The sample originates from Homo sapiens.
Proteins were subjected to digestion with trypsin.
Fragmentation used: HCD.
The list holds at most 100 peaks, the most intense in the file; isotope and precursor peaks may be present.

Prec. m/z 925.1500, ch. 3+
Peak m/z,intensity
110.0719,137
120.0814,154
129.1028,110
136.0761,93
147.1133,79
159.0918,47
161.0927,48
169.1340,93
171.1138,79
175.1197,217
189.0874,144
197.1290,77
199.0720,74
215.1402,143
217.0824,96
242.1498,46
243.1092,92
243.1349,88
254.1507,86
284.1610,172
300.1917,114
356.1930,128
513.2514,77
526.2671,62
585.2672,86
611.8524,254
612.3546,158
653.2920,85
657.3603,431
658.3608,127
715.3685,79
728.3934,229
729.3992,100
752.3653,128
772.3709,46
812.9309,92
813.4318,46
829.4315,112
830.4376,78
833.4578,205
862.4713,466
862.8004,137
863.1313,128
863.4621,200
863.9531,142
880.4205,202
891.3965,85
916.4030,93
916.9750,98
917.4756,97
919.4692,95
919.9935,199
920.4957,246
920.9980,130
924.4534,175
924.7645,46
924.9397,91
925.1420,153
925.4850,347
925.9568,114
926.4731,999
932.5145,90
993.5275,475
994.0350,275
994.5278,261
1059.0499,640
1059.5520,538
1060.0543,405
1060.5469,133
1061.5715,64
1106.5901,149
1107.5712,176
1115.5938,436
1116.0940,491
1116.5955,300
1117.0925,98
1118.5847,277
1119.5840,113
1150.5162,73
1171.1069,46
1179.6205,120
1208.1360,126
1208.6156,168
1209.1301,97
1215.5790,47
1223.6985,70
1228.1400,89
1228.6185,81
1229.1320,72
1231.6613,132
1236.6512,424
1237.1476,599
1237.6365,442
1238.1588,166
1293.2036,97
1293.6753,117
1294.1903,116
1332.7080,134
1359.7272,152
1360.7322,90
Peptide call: STIGGQIMFLTGMVDKRTLEKYER (90%)
Modifications: none | Error: -0.8 ppm | Matched intensity: 51% | Cleavages seen: 11 of 23 | Protein match: Eukaryotic peptide chain release factor GTP-binding subunit ERF3B (GSPT2, Q8IYD1) | Measured neutral mass: 2772.428 Da
Peak assignments: y17(2+) = 1059.0499, y21(2+) M+1 = 1237.1476, y17(2+) M+1 = 1059.5520, y18(2+) M+1 = 1116.0940, y16(2+) = 993.5275, y18(2+) = 1115.5938, b7 = 657.3603, y21(2+) = 1236.6512, y17(2+) M+2 = 1060.0543, y18(2+) M+2 = 1116.5955, y16(2+) M+1 = 994.0350, y16(2+) M+2 = 994.5278, y9(2+) = 611.8524, y7-18 = 920.4957, y1 = 175.1197, y15(2+) = 919.9935, b3-18 = 284.1610, y9(2+) M+1 = 612.3546, immonium F = 120.0814, y18-18(2+) = 1106.5901, b2 = 189.0874, int TI = 215.1402, y17(2+) M+3 = 1060.5469, int IGGQ = 356.1930, b7 M+1 = 658.3608, y20(2+) = 1208.1360, y19(2+) = 1179.6205, y18(2+) M+3 = 1117.0925, y22(2+) = 1293.2036, precursor-17(3+) = 919.4692, immonium Y = 136.0761, int GGQ = 243.1092, y13(2+) = 812.9309, y21-17(2+) = 1228.1400, int LE = 243.1349, int IG = 171.1138, int TI-18 = 197.1290, b6-18 = 526.2671, a2 = 161.0927, y13(2+) M+1 = 813.4318, y19-17(2+) = 1171.1069, int QI = 242.1498